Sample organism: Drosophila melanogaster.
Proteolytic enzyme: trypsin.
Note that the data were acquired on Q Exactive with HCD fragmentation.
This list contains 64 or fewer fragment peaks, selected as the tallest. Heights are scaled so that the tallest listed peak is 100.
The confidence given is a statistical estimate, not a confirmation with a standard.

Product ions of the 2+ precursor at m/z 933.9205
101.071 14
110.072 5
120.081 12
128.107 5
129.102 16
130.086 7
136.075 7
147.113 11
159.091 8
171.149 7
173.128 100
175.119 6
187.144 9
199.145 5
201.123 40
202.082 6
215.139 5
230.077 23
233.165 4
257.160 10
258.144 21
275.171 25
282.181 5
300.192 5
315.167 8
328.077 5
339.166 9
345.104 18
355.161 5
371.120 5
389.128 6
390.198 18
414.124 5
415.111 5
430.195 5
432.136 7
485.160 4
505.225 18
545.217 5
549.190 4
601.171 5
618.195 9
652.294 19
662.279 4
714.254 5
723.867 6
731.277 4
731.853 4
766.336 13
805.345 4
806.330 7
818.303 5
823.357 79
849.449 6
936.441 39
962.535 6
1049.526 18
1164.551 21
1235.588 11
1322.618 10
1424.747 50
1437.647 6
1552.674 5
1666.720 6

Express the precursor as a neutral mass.
1865.826 Da [(m/z − 1.00728) × 2].

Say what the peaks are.
147.113 y1, 275.171 y2, 390.198 y3, 505.225 y4, 652.294 y5, 766.336 y6, 823.357 y7, 936.441 y8, 1049.526 y9, 1164.551 y10, 1235.588 y11, 1322.618 y12, 1437.647 y13, 1552.674 y14, 1666.720 y15, 201.123 b2, 315.167 b3, 430.195 b4, 545.217 b5, 129.102 y1-H2O, 130.086 y1-NH3, 257.160 y2-H2O, 258.144 y2-NH3, 805.345 y7-H2O, 806.330 y7-NH3, 173.128 a2, 202.082 internal ND-CO, 230.077 internal ND, 345.104 internal NDD, 389.128 internal DDSA, 432.136 internal NDDS, 101.071 imm(Q), 120.081 imm(F)

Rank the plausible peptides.
* TVNDDSADLLGNFDDQK	0.99